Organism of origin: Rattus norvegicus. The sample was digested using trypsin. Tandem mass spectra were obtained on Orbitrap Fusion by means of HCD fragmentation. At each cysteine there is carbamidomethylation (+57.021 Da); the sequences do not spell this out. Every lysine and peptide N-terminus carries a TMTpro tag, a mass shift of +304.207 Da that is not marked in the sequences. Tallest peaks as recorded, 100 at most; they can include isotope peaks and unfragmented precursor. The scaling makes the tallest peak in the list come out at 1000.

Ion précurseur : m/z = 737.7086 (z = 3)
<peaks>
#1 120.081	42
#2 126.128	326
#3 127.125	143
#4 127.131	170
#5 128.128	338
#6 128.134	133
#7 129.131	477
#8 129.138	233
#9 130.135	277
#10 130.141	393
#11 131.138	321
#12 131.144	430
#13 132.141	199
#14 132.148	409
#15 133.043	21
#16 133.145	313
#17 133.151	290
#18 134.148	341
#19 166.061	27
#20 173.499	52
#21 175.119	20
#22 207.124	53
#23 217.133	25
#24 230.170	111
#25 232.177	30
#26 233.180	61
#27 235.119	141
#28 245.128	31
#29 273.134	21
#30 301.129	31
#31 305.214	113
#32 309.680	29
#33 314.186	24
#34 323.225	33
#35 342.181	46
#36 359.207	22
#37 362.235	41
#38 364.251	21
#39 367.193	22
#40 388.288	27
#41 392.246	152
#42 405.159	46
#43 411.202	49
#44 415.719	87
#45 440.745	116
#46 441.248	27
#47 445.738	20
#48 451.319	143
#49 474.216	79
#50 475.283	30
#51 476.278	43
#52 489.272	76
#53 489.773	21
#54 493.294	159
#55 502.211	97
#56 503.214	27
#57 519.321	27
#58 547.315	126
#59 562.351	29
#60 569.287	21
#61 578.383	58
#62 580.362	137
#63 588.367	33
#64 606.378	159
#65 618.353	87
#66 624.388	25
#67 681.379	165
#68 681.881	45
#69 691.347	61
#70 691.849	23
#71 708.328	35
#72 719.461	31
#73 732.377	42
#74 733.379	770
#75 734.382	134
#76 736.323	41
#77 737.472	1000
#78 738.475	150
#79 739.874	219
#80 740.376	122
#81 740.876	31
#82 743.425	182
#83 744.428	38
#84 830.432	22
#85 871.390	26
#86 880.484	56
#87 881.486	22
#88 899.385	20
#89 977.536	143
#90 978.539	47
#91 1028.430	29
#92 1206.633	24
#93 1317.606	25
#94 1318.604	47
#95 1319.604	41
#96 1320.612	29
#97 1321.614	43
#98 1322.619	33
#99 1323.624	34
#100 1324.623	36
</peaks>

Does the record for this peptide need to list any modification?
None to report.

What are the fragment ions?
451.32 → y1
580.36 → y2
743.43 → y3
880.48 → y4
440.75 → y4²⁺
977.54 → y5
489.27 → y5²⁺
569.29 → y6²⁺
691.35 → y8²⁺
739.87 → y9²⁺
362.24 → b1
476.28 → b3
547.32 → b4
618.35 → b5
733.38 → b6
830.43 → b7
562.35 → y2-H2O
519.32 → a4
207.12 → internal PH-CO
217.13 → internal PF-CO
235.12 → internal PH
245.13 → internal PF
273.13 → internal HY-CO
301.13 → internal HY
342.18 → internal PPF
405.16 → internal PFC
502.21 → internal PPFC
736.32 → internal PPFCPH
120.08 → F immonium
133.04 → C(cam) immonium
305.21 → tag ion
126.13 → reporter ion
127.13 → reporter ion
127.13 → reporter ion
128.13 → reporter ion
128.13 → reporter ion
129.13 → reporter ion
129.14 → reporter ion
130.14 → reporter ion
130.14 → reporter ion
131.14 → reporter ion
131.14 → reporter ion
132.14 → reporter ion
132.15 → reporter ion
133.15 → reporter ion
133.15 → reporter ion
134.15 → reporter ion
441.25 → y4²⁺ M+1
489.77 → y5²⁺ M+1
503.21 → internal PPFC M+1
691.85 → y8²⁺ M+1
734.38 → b6 M+1
740.38 → y9²⁺ M+1
740.88 → y9²⁺ M+2
744.43 → y3 M+1
881.49 → y4 M+1
978.54 → y5 M+1

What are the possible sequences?
  GGGAADPPFCPHYEK (very strong)

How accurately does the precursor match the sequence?
The calculated m/z is 737.7098, so the error is -1.6 ppm.